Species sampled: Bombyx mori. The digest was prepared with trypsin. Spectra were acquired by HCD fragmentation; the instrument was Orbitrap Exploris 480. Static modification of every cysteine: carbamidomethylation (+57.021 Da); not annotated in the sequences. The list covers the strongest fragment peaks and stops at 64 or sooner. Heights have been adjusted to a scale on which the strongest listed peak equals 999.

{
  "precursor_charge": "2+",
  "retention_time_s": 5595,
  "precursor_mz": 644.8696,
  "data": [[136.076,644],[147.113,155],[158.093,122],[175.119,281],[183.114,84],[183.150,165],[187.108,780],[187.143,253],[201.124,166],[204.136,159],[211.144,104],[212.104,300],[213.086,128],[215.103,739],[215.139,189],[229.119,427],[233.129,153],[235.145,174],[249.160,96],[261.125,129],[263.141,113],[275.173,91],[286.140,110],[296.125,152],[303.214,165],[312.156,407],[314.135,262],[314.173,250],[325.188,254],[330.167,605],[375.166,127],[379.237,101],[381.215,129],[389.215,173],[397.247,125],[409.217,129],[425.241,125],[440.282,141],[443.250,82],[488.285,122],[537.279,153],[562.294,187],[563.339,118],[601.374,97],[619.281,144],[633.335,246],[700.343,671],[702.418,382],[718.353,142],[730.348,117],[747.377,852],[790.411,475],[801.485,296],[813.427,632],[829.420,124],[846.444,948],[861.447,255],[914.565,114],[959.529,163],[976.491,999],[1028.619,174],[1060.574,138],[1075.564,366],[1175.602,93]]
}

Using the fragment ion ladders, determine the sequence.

For the precursor at m/z 644.8696 in charge state 2+, the neutral mass is 1287.725 Da.

In the y series, reading runs from the C-terminus and begins at water plus a proton (19.018):
y1 147.113: +128.095 = K
y2 204.136: +57.023 = G
y3 275.173: +71.037 = A
y4 389.215: +114.042 = N
y5 488.285: +99.070 = V
y6 601.374: +113.089 = L/I
y7 702.418: +101.044 = T
y8 801.485: +99.067 = V
y9 914.565: +113.080 = L/I
y10 1028.619: +114.054 = N
From the last y ion to the intact peptide (MH+): 260.11 = a gap consistent with L/I + M(+15.99), or P + Y

b ions in order from the N-terminus, measured from a proton (1.007):
b2 261.125: +260.118 = a gap consistent with L/I + M(+15.99), or P + Y
b3 375.166: +114.041 = N

These steps get as far as <gap 260.118>NLVTLVNAGK, leaving the gaps open. L is written for L/I.

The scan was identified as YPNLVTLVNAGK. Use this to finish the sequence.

- YP: calculated 260.116, observed 260.118
Total: 1287.719 Da calculated, 1287.725 Da from the precursor.

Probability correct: 0.99
Identified fragments:
mz,ion
187.108,y2-NH3
136.076,Imm-Y
702.418,y7
801.485,y8
325.188,int PNL
1028.619,y10
389.215,y4
204.136,y2
147.113,y1
233.129,a2
261.125,b2
375.166,b3
488.285,y5
563.339,y11++
914.565,y9
601.374,y6
275.173,y3
Another precursor seems to contribute: DVVYLYQFSR, 2+, precursor 645.33. Ions: y1 175.119, b2 215.103, b3 314.173, y4 537.279, y5 700.343, y6 813.427, y7 976.491, y8 1075.564